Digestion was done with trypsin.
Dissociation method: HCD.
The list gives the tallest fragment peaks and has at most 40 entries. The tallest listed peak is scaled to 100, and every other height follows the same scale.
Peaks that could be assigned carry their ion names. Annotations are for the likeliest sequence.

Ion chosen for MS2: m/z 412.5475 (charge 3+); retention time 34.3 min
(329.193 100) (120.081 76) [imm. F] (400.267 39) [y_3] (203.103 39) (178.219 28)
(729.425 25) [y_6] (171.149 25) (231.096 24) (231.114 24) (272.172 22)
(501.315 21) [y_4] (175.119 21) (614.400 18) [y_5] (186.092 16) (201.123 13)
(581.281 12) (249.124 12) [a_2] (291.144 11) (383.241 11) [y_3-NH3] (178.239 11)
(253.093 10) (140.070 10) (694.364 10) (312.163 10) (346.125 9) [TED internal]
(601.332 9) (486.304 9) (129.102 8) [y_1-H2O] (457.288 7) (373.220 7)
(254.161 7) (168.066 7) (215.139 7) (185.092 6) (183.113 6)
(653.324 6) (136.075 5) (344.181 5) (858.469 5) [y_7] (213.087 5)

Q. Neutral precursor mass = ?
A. 1234.621 Da, found by subtracting 1.00728 from the m/z and multiplying the difference by 3.

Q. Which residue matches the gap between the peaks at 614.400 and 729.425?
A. Subtraction gives 115.025, which matches the residue mass of aspartate (D) (115.027).

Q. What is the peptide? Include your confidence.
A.
1. EFTEDLTPRK - very strong, 99%

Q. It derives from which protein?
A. DEK domain-containing chromatin-associated protein 3 (DEK3, Q9SUA1), residues 710 to 719 (shared; other genes: 4).

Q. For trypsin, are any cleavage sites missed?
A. The missed-cleavage count is 1, with no cut after R9.

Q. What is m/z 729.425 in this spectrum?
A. Peak m/z 729.425 -> y_6: the last 6 residues (DLTPRK), charge 1+.

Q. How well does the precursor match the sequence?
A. The expected m/z is 412.5471, making the error +1.1 ppm.